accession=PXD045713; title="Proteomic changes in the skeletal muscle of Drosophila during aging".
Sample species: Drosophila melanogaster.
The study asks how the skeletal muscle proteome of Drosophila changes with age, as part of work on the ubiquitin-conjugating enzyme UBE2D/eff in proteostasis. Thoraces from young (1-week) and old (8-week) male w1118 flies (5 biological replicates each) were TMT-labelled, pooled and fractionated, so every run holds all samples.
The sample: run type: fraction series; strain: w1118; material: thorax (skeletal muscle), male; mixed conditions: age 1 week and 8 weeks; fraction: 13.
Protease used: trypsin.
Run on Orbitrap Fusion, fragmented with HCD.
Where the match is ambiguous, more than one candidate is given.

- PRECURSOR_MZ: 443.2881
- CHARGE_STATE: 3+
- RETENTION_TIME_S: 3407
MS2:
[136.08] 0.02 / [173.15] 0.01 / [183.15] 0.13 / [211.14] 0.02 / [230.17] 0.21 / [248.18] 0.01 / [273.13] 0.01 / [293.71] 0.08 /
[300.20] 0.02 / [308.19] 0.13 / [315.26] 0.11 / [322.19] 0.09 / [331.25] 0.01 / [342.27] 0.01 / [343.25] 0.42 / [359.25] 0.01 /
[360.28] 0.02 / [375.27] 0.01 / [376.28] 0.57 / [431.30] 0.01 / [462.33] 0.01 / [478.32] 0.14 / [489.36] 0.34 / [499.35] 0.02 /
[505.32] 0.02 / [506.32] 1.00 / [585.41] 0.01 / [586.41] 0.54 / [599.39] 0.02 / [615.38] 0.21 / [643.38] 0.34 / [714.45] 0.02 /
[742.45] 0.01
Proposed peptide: [TMT6plex]-LYHVPIK[TMT6plex]
ID confidence: 99%
Modifications: a TMT 6/10/11-plex tag on the N-terminus and a TMT 6/10/11-plex tag on K7 | Chemical formula: C59[13C]8H108N12[15N]2O13 | Bond coverage: 6 of 6 | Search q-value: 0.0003 | Order taken from the database: none
Assigned peaks: 136.08 [immonium Y]; 183.15 [int(PI-CO)]; 211.14 [int(PI)]; 230.17 [whole tag]; 293.71 [y3^2]; 315.26 [a1]; 322.19 [b3^2]; 343.25 [b1]; 359.25 [y1-NH3]; 376.28 [y1]; 478.32 [a2]; 489.36 [y2]; 506.32 [b2]; 586.41 [y3]; 615.38 [a3]; 643.38 [b3]; 714.45 [a4]; 742.45 [b4]